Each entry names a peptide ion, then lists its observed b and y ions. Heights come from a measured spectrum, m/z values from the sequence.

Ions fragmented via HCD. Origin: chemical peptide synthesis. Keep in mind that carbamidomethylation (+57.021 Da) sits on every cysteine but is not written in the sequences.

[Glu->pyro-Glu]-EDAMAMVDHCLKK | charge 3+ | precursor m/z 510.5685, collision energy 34
    m/z: 1101.554; Int: 4 y(9)
    m/z: 1030.517; Int: 5 y(8)
    m/z: 899.477; Int: 26 y(7)
    m/z: 800.408; Int: 36 y(6)
    m/z: 685.381; Int: 23 y(5)
    m/z: 652.320; Int: 5 y(11)^2
    m/z: 616.801; Int: 20 y(10)^2
    m/z: 551.281; Int: 100 y(9)^2
    m/z: 548.323; Int: 13 y(4)
    m/z: 515.762; Int: 47 y(8)^2
    m/z: 500.181; Int: 5 b(5)
    m/z: 450.242; Int: 34 y(7)^2
    m/z: 429.144; Int: 17 b(4)
    m/z: 400.708; Int: 16 y(6)^2
    m/z: 388.292; Int: 3 y(3)
    m/z: 343.194; Int: 11 y(5)^2
    m/z: 298.103; Int: 28 b(3)
    m/z: 275.208; Int: 12 y(2)
    m/z: 227.066; Int: 9 b(2)
    m/z: 147.113; Int: 32 y(1)

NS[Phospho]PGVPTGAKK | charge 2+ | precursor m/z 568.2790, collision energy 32
    m/z: 854.509; Int: 27 y(9)
    m/z: 757.457; Int: 14 y(8)
    m/z: 700.435; Int: 9 y(7)
    m/z: 601.367; Int: 100 y(6)
    m/z: 535.191; Int: 3 b(5)
    m/z: 504.314; Int: 3 y(5)
    m/z: 436.123; Int: 3 b(4)
    m/z: 427.758; Int: 35 y(9)^2
    m/z: 403.266; Int: 4 y(4)
    m/z: 350.721; Int: 2 y(7)^2
    m/z: 346.245; Int: 1 y(3)
    m/z: 301.187; Int: 2 y(6)^2
    m/z: 282.049; Int: 18 b(2)
    m/z: 275.208; Int: 6 y(2)
    m/z: 147.113; Int: 6 y(1)

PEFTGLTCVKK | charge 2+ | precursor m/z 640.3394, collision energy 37
    m/z: 1182.619; Int: 19 y(10)
    m/z: 1053.576; Int: 48 y(9)
    m/z: 906.508; Int: 39 y(8)
    m/z: 805.460; Int: 35 y(7)
    m/z: 748.439; Int: 6 y(6)
    m/z: 645.324; Int: 4 b(6)
    m/z: 635.354; Int: 24 y(5)
    m/z: 534.307; Int: 15 y(4)
    m/z: 532.240; Int: 4 b(5)
    m/z: 527.292; Int: 3 y(9)^2
    m/z: 475.219; Int: 4 b(4)
    m/z: 453.758; Int: 1 y(8)^2
    m/z: 374.276; Int: 10 y(3)
    m/z: 374.171; Int: 18 b(3)
    m/z: 275.208; Int: 21 y(2)
    m/z: 227.103; Int: 100 b(2)
    m/z: 147.113; Int: 15 y(1)

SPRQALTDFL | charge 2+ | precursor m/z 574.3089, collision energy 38
    m/z: 1016.516; Int: 4 b(9)
    m/z: 869.448; Int: 100 b(8)
    m/z: 754.421; Int: 7 b(7)
    m/z: 653.373; Int: 22 b(6)
    m/z: 540.289; Int: 30 b(5)
    m/z: 469.252; Int: 6 b(4)
    m/z: 435.227; Int: 3 b(8)^2
    m/z: 377.714; Int: 3 b(7)^2
    m/z: 341.193; Int: 9 b(3)
    m/z: 327.190; Int: 3 b(6)^2
    m/z: 279.170; Int: 18 y(2)
    m/z: 270.648; Int: 6 b(5)^2
    m/z: 185.092; Int: 9 b(2)
    m/z: 132.102; Int: 16 y(1)

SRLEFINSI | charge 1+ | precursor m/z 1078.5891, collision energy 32
    m/z: 991.557; Int: 8 y(8)
    m/z: 947.495; Int: 40 b(8)
    m/z: 860.462; Int: 48 b(7)
    m/z: 746.420; Int: 25 b(6)
    m/z: 633.336; Int: 38 b(5)
    m/z: 486.267; Int: 100 b(4)
    m/z: 446.261; Int: 10 y(4)
    m/z: 357.224; Int: 14 b(3)
    m/z: 333.177; Int: 11 y(3)
    m/z: 244.140; Int: 37 b(2)